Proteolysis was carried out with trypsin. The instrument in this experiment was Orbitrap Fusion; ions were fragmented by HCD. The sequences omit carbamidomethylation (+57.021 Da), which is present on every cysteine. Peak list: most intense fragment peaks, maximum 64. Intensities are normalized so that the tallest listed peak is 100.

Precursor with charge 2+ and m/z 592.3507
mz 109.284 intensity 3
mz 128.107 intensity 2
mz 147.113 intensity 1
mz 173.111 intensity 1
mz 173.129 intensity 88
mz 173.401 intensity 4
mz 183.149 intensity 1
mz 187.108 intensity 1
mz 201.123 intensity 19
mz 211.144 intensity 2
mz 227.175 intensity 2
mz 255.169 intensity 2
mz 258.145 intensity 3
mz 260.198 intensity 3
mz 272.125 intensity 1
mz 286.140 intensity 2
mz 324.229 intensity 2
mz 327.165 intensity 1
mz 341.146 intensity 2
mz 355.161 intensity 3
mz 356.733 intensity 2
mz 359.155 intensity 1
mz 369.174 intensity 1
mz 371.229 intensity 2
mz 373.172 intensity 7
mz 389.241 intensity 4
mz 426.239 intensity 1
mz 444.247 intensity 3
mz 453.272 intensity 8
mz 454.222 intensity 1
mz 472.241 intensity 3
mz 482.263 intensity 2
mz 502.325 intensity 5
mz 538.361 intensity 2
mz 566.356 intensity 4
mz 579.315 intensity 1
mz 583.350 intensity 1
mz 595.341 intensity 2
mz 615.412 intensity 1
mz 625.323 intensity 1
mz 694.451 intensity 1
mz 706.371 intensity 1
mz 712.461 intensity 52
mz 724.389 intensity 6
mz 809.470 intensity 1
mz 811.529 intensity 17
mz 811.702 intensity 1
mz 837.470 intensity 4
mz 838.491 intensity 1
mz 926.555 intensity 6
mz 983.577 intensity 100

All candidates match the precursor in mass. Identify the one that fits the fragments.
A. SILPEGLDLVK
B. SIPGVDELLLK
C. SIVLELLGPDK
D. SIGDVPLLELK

The answer is D. Matches (b and y ions) = 3 for A, 5 for B, 3 for C and 14 for D.

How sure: confident, 99%
Identified fragments: 147.113 (y1), 173.129 (a2), 183.149 (PL-CO internal), 201.123 (b2), 211.144 (PL internal), 227.175 (LL internal), 258.145 (b3), 260.198 (y2), 272.125 (GDV internal), 286.140 (IGD internal), 324.229 (PLL internal), 355.161 (b4-H2O), 356.733 (y6(2+)), 369.174 (GDVP internal), 371.229 (y3-H2O), 373.172 (b4), 389.241 (y3), 444.247 (a5), 453.272 (PLLE internal), 472.241 (b5), 502.325 (y4), 566.356 (PLLEL internal), 583.350 (precursor-H2O(2+)), 615.412 (y5), 694.451 (y6-H2O), 712.461 (y6), 811.529 (y7), 926.555 (y8), 983.577 (y9)